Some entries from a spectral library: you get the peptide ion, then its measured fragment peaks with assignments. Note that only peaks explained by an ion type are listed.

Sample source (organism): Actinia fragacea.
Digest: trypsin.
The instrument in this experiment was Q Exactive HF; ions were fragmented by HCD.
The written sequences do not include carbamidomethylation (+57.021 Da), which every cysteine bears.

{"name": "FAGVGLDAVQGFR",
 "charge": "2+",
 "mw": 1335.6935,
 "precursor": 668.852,
 "MZ": [120.080, 129.102, 157.096, 175.118, 191.117, 201.123, 219.112, 229.117, 276.133, 379.207, 507.266, 606.331, 677.370, 792.398, 905.480, 962.499, 1061.567, 1118.584],
 "intensity": [377, 329, 63, 98, 196, 122, 256, 124, 406, 101, 161, 84, 281, 429, 227, 1000, 71, 287],
 "ann": ["imm(F)", "GV-CO internal", "GV internal", "y1+", "a2+", "LD-CO internal", "b2+", "LD internal", "b3+", "y3+", "y4+", "y5+", "y6+", "y7+", "y8+", "y9+", "y10+", "y11+"]}
Probability: 99%

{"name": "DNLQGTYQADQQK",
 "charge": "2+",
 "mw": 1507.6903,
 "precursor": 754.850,
 "MZ": [101.071, 129.102, 136.075, 147.112, 186.086, 202.081, 230.076, 242.149, 258.142, 315.164, 325.150, 326.133, 343.159, 386.201, 403.229, 471.220, 518.254, 574.766, 589.294, 700.323, 717.348, 880.411, 981.457, 1020.463, 1038.483, 1149.508, 1166.535],
 "intensity": [144, 142, 103, 113, 61, 59, 1000, 103, 55, 94, 84, 85, 258, 117, 94, 101, 160, 83, 309, 102, 125, 214, 141, 150, 785, 171, 127],
 "ann": ["imm(Q)", "y1-H2O+", "imm(Y)", "y1+", "QG internal", "a2+", "b2+", "LQ internal", "y2-NH3+", "a3+", "b3-H2O+", "b3-NH3+", "b3+", "y3-NH3+", "y3+", "b4+", "y4+", "y10-H2O++", "y5+", "y6-NH3+", "y6+", "y7+", "y8+", "y9-H2O+", "y9+", "y10-NH3+", "y10+"]}
Probability: 99%

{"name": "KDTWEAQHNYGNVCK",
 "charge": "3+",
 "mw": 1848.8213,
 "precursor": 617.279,
 "MZ": [101.071, 101.107, 110.071, 129.102, 130.086, 133.043, 136.075, 147.112, 159.091, 226.118, 244.128, 307.142, 577.272, 611.604, 660.293, 731.328, 740.334, 854.378, 859.389],
 "intensity": [331, 68, 298, 1000, 115, 103, 139, 285, 83, 134, 162, 214, 68, 65, 70, 56, 99, 76, 79],
 "ann": ["imm(Q)", "a1+", "imm(H)", "y1-H2O+", "y1-NH3+", "imm(C(cam))", "imm(Y)", "y1+", "imm(W)", "b2-H2O+", "b2+", "y2+", "y5+", "precursor-NH3+++", "b5+", "b6+", "y6+", "y7+", "b7+"]}
Probability: 99%

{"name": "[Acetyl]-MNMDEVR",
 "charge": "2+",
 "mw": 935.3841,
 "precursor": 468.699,
 "MZ": [102.055, 104.053, 146.063, 158.092, 174.057, 175.118, 218.095, 246.090, 257.159, 274.186, 288.100, 344.142, 385.216, 403.228, 500.241, 501.224, 518.254, 649.294, 746.309, 763.337],
 "intensity": [67, 707, 1000, 77, 538, 503, 124, 68, 60, 538, 219, 61, 83, 413, 50, 76, 875, 487, 538, 909],
 "ann": ["imm(E)", "imm(M)", "a1+", "y1-NH3+", "b1+", "y1+", "NM-CO internal", "NM internal", "y2-NH3+", "y2+", "b2+", "DEV internal", "y3-H2O+", "y3+", "y4-H2O+", "y4-NH3+", "y4+", "y5+", "y6-NH3+", "y6+"]}
Probability: 99%

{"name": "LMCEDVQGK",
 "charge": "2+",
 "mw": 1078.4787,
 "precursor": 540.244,
 "MZ": [102.055, 104.053, 129.102, 130.086, 133.042, 147.112, 204.133, 217.136, 245.131, 332.191, 405.104, 418.181, 431.259, 546.286, 675.326, 818.330, 835.359, 966.392],
 "intensity": [197, 187, 658, 295, 360, 333, 241, 829, 160, 121, 294, 157, 262, 174, 318, 92, 1000, 228],
 "ann": ["imm(E)", "imm(M)", "y1-H2O+", "y1-NH3+", "imm(C(cam))", "y1+", "y2+", "a2+", "b2+", "y3+", "CED internal", "y7++", "y4+", "y5+", "y6+", "y7-NH3+", "y7+", "y8+"]}
Probability: 99%

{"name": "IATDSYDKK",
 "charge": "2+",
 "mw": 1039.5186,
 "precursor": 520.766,
 "MZ": [129.102, 130.086, 136.075, 145.096, 147.112, 157.133, 173.091, 185.128, 189.086, 217.081, 233.091, 244.128, 251.102, 257.196, 275.206, 279.096, 286.103, 286.174, 304.113, 348.117, 366.128, 378.180, 390.232, 419.697, 428.704, 455.217, 464.221, 511.759, 553.295, 622.314, 640.327, 755.352, 838.386, 856.401, 909.425, 927.438],
 "intensity": [464, 139, 454, 40, 181, 973, 81, 704, 57, 133, 46, 148, 100, 65, 537, 66, 50, 63, 93, 40, 83, 41, 94, 78, 213, 135, 100, 138, 103, 46, 424, 336, 99, 1000, 213, 795],
 "ann": ["y1-H2O+", "y1-NH3+", "imm(Y)", "AT-CO internal", "y1+", "a2+", "AT internal", "b2+", "TD-CO internal", "TD internal", "SY-H2O internal", "DK internal", "SY internal", "y2-H2O+", "y2+", "YD internal", "TDS-H2O internal", "b3+", "TDS internal", "DSY-H2O internal", "DSY internal", "y6++", "y3+", "y7-H2O++", "y7++", "y8-H2O++", "y8++", "precursor-H2O++", "y4+", "y5-H2O+", "y5+", "y6+", "y7-H2O+", "y7+", "y8-H2O+", "y8+"]}
Probability: 99%